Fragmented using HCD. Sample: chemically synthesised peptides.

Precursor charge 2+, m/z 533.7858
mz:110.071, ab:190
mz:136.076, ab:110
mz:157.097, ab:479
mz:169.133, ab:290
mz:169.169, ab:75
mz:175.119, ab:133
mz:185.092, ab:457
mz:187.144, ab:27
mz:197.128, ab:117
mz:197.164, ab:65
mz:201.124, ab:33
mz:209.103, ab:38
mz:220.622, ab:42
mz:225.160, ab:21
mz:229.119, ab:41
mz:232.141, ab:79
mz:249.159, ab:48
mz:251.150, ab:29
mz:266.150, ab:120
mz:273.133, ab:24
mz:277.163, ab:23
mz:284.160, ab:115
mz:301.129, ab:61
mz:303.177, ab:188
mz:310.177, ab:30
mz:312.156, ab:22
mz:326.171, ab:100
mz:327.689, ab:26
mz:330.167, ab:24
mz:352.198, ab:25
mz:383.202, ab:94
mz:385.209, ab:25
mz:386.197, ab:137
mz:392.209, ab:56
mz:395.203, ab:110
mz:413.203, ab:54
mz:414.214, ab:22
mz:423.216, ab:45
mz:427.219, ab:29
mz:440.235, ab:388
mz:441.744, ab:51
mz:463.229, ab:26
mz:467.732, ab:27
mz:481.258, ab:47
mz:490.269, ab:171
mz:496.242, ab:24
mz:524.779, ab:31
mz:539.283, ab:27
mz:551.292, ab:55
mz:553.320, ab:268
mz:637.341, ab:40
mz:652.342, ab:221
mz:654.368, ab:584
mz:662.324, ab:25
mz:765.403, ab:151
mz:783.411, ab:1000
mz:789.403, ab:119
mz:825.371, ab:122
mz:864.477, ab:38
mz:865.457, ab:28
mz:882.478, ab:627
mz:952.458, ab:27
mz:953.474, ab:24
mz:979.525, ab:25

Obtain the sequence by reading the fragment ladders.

The precursor appears at m/z 533.7858 with charge 2+; its neutral mass is 1065.557 Da.

y series | from C-terminus | start H2O + H+ (19.018):
y1 175.119: +156.101 = R
y2 232.141: +57.022 = G
y3 303.177: +71.036 = A
y4 440.235: +137.058 = H
y5 553.320: +113.085 = L/I
y6 654.368: +101.048 = T
y7 783.411: +129.043 = E
y8 882.478: +99.067 = V
y9 979.525: +97.047 = P
Difference between MH+ and the last y ion: 87.04 = S

b series, N-terminal residue first, counted from a proton (1.007):
b2 185.092: +184.085 = possibly P + S
b3 284.160: +99.068 = V
b4 413.203: +129.043 = E

The peptide assignment is SPVETLHAGR, for which the calculated mass is 1065.557 Da. The ladders do not distinguish L from I.

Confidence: confident, 99%
Fragment annotation: 110.071 is imm H, 157.097 is a2+, 169.133 is int PV-CO, 175.119 is y1+, 185.092 is b2+, 197.128 is int PV, 201.124 is int VE-CO, 209.103 is int HA, 229.119 is int VE, 232.141 is y2+, 251.150 is int LH, 266.150 is b3-H2O+, 277.163 is y5++, 284.160 is b3+, 303.177 is y3+, 312.156 is int VET-H2O, 326.171 is int PVE, 327.689 is y6++, 330.167 is int VET, 352.198 is int TLH, 383.202 is y7-H2O++, 385.209 is a4+, 392.209 is y7++, 413.203 is b4+, 427.219 is int PVET, 440.235 is y4+, 441.744 is y8++, 490.269 is y9++, 496.242 is b5-H2O+, 524.779 is precursor-H2O++, 553.320 is y5+, 637.341 is y6-NH3+, 654.368 is y6+, 765.403 is y7-H2O+, 783.411 is y7+, 865.457 is y8-NH3+, 882.478 is y8+, 979.525 is y9+